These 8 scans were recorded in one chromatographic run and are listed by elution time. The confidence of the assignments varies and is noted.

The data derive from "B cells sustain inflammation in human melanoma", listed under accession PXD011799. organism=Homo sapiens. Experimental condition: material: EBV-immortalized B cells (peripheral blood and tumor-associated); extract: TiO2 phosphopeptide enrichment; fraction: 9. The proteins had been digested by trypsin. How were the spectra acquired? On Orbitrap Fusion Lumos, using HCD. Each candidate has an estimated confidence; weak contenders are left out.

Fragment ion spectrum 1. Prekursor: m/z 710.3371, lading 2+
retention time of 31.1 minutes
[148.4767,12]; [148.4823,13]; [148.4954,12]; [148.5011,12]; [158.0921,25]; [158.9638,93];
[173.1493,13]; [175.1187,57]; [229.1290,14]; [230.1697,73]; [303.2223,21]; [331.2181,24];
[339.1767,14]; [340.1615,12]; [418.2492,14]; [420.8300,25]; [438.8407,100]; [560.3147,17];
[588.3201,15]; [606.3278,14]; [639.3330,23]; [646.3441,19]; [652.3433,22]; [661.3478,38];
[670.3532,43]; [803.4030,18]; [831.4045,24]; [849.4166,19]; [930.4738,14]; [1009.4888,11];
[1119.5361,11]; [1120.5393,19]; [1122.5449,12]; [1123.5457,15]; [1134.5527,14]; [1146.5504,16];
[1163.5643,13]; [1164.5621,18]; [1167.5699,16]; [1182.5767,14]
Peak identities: 175.1187 y1+, 560.3147 y5+, 331.2181 b1+, 418.2492 b2+, 606.3278 b4+, 158.0921 y1-NH3+, 229.1290 y2-NH3+, 803.4030 y8-H3PO4+, 588.3201 b4-H2O+, 849.4166 b7-H3PO4+, 303.2223 a1+, 661.3478 parent-H3PO4++, 230.1697 tag ion
Leading candidate: (tmt)-TSTSSS(ph)SVQAR 75%; alternatively (tmt)-TSTSS(ph)SSVQAR 15%; alternatively (tmt)-TSTSSSS(ph)VQAR 5%
Observed mass: 1418.660 Da

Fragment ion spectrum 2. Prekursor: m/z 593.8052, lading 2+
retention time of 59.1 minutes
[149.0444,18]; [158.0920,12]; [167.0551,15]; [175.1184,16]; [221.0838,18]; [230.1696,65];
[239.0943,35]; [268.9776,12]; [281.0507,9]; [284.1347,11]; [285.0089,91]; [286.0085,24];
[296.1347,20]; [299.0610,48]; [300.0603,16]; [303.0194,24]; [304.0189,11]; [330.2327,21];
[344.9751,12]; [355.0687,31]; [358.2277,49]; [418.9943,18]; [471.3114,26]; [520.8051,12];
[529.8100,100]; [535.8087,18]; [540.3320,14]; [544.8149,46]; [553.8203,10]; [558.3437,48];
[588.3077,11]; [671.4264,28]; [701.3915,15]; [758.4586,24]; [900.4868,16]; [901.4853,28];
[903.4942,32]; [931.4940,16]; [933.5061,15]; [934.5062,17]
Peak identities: 175.1184 y1+, 358.2277 b1+, 471.3114 b2+, 558.3437 b3+, 671.4264 b4+, 758.4586 b5+, 158.0920 y1-NH3+, 540.3320 b3-H2O+, 330.2327 a1+, 544.8149 parent-H3PO4++, 230.1696 tag ion
Leading candidate: (tmt)-QLSLSSS(ph)R 65%; alternatively (tmt)-QLSLSS(ph)SR 30%
Observed mass: 1185.596 Da

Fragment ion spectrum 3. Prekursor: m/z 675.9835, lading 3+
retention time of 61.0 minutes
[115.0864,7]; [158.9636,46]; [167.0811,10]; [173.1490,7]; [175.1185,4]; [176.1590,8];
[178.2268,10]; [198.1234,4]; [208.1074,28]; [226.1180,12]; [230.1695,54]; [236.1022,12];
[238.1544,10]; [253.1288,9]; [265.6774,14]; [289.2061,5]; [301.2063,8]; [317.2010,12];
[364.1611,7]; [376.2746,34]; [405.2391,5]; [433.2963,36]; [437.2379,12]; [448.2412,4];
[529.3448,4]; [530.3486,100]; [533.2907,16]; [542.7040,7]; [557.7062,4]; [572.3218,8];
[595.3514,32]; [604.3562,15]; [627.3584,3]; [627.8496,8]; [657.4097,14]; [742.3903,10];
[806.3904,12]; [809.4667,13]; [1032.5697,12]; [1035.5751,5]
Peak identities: 376.2746 y1+, 433.2963 y2+, 530.3486 y3+, 265.6774 y3++, 301.2063 b1+, 448.2412 b2+, 806.3904 b6-H3PO4+, 230.1695 tag ion
Leading candidate: (tmt)-AM(ox)S(ph)TTSISS(ph)PQPGK(tmt) 25%; alternatively (tmt)-AM(ox)ST(ph)TSISS(ph)PQPGK(tmt) 15%; alternatively (tmt)-AM(ox)STTS(ph)ISS(ph)PQPGK(tmt) 15%; alternatively (tmt)-AM(ox)STT(ph)SISS(ph)PQPGK(tmt) 10%
Observed mass: 2024.929 Da

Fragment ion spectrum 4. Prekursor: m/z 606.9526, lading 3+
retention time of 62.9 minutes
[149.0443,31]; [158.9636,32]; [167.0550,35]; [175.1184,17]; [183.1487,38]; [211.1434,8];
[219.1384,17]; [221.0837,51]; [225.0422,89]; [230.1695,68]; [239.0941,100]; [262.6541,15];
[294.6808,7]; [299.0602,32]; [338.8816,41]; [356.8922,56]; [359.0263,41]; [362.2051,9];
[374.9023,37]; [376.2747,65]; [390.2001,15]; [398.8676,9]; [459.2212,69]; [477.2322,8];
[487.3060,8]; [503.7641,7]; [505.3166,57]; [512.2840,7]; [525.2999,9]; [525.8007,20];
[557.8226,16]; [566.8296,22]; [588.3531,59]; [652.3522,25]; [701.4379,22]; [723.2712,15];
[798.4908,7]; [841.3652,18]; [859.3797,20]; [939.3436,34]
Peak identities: 376.2747 y1+, 505.3166 y2+, 652.3522 y3+, 390.2001 b1+, 487.3060 y2-H2O+, 588.3531 y3-CH4SO+, 701.4379 y4-CH4SO+, 798.4908 y5-CH4SO+, 459.2212 b2-H3PO4+, 723.2712 b4-H2O+, 859.3797 b6-H3PO4+, 939.3436 b6-H2O+, 362.2051 a1+, 230.1695 tag ion
Leading candidate: (tmt)-C(cam)S(ph)PSESPLM(ox)EK(tmt) 80%; alternatively (tmt)-C(cam)SPS(ph)ESPLM(ox)EK(tmt) 15%
Observed mass: 1817.836 Da

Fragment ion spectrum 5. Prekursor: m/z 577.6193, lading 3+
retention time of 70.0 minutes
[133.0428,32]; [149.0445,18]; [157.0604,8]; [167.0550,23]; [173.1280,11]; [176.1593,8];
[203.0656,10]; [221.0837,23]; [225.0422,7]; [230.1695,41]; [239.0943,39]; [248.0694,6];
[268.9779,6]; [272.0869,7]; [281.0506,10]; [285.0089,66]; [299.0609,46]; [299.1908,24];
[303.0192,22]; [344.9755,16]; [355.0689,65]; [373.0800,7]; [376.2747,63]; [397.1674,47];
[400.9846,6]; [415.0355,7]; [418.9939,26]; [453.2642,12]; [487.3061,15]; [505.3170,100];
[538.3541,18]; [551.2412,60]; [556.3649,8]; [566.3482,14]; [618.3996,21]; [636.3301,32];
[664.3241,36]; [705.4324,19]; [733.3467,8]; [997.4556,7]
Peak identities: 376.2747 y1+, 505.3170 y2+, 618.3996 y3+, 705.4324 y4+, 397.1674 b1+, 551.2412 b3+, 664.3241 b4+, 487.3061 y2-H2O+, 453.2642 b3-H3PO4+, 566.3482 b4-H3PO4+, 636.3301 a4+, 133.0428 C(cam) immonium, 230.1695 tag ion
Leading candidate: (tmt)-S(ph)PGLC(cam)SDSLEK(tmt) 99%
Modified residues: a TMT 6/10/11-plex tag on the N-terminus, phosphorylation on S1, carbamidomethylation on C5 and a TMT 6/10/11-plex tag on K11; Observed mass: 1729.836 Da

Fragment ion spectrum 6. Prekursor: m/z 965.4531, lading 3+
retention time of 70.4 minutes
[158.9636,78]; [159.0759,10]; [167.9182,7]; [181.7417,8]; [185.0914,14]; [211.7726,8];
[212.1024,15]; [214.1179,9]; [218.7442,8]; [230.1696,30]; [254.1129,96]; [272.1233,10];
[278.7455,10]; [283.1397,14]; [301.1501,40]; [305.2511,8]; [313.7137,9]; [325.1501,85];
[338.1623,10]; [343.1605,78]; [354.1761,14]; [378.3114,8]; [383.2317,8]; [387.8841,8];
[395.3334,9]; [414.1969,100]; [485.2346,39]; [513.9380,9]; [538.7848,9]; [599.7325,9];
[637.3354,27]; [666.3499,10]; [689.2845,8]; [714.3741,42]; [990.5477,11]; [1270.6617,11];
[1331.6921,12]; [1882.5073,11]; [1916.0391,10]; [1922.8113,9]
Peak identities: 990.5477 y8+, 637.3354 y11++, 714.3741 y13++, 185.0914 b2+, 272.1233 b3+, 343.1605 b4+, 414.1969 b5+, 485.2346 b6+, 254.1129 b3-H2O+, 325.1501 b4-H2O+, 159.0759 int. AS, 212.1024 int. GPG, 214.1179 int. AAA, 301.1501 int. ASAA, 230.1696 tag ion
Leading candidate: (ac)-AASAAAASAAAASAASGS(ph)PGPGEGSAGGEK(tmt)R 55%; alternatively (ac)-AASAAAASAAAASAAS(ph)GSPGPGEGSAGGEK(tmt)R 15%; alternatively (ac)-AASAAAASAAAAS(ph)AASGSPGPGEGSAGGEK(tmt)R 10%; alternatively (ac)-AASAAAAS(ph)AAAASAASGSPGPGEGSAGGEK(tmt)R 5%
Observed mass: 2893.337 Da

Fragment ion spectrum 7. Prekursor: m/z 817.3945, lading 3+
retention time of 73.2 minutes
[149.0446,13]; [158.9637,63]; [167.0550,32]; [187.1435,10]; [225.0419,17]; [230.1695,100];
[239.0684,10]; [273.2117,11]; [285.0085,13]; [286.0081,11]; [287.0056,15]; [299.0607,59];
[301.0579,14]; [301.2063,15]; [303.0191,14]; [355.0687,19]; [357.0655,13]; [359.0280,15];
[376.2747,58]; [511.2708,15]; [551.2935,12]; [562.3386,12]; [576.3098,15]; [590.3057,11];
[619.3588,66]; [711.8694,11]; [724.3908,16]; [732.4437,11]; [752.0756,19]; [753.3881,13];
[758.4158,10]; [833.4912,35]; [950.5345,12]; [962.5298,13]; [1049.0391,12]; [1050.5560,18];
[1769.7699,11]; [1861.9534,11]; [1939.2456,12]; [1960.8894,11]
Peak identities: 376.2747 y1+, 562.3386 y3+, 619.3588 y4+, 732.4437 y5+, 833.4912 y6+, 962.5298 y7+, 301.2063 b1+, 273.2117 a1+, 230.1695 tag ion
Leading candidate: (tmt)-ASQS(ph)RPNSS(ph)ALETLGGEK(tmt) 20%; alternatively (tmt)-AS(ph)QS(ph)RPNSSALETLGGEK(tmt) 15%; alternatively (tmt)-ASQS(ph)RPNS(ph)SALETLGGEK(tmt) 15%; alternatively (tmt)-AS(ph)QSRPNSS(ph)ALETLGGEK(tmt) 10%
Observed mass: 2449.162 Da

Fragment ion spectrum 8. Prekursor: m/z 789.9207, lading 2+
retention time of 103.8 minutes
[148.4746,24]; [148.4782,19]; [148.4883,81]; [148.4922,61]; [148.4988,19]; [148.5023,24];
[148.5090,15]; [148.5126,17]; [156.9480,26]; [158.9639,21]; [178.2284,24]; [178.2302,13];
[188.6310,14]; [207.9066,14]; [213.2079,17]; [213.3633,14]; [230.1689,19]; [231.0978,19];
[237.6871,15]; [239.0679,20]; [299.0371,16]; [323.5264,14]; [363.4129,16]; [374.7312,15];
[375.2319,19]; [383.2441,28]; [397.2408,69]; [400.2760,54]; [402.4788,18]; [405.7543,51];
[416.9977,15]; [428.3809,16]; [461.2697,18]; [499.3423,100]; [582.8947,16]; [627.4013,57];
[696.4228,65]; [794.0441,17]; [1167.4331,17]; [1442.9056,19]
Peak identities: 461.2697 y4+, 400.2760 b2+, 499.3423 b3+, 627.4013 b4+, 696.4228 b5-H3PO4+, 230.1689 tag ion
Leading candidate: (tmt)-AVVQS(ph)PQVTEVL 90%
Modified residues: a TMT 6/10/11-plex tag on the N-terminus and phosphorylation on S5; Observed mass: 1577.827 Da